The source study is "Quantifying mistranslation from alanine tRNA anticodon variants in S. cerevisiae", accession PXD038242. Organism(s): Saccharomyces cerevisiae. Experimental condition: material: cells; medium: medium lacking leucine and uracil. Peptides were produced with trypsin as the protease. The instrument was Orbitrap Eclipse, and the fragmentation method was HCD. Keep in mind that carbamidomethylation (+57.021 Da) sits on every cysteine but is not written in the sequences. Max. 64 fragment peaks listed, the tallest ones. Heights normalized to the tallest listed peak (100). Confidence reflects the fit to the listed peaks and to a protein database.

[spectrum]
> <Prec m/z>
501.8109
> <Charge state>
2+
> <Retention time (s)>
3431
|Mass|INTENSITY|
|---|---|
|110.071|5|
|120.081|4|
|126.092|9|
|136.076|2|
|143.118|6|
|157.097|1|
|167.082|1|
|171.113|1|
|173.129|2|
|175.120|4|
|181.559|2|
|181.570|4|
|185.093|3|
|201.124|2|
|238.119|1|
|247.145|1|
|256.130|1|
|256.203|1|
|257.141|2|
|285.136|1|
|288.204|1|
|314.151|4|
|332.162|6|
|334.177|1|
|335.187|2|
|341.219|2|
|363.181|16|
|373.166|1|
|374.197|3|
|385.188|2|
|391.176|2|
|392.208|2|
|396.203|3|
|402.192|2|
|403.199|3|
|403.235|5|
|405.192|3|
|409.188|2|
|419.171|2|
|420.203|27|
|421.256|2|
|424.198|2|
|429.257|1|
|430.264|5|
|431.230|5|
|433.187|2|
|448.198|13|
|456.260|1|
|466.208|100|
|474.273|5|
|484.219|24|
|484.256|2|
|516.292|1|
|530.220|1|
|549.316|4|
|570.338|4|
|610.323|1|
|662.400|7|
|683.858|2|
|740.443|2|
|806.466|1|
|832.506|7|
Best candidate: GIK[Acetyl]LQFVR (prob. 0.90)
Mods: acetylation on K3; Elemental formula: C47H79N13O11; Calculated mass: 1001.6022 Da; Mass error: +5.0 ppm; Backbone bonds with an ion: 5 of 7; Taxon: Saccharomyces cerevisiae; Observed mass: 1001.607 Da
Ions assigned: 120.081 = imm F; 126.092 = imm K(ac)-NH3; 143.118 = a2; 171.113 = b2; 175.120 = y1; 341.219 = b3; 421.256 = y3; 549.316 = y4; 662.400 = y5; 832.506 = y6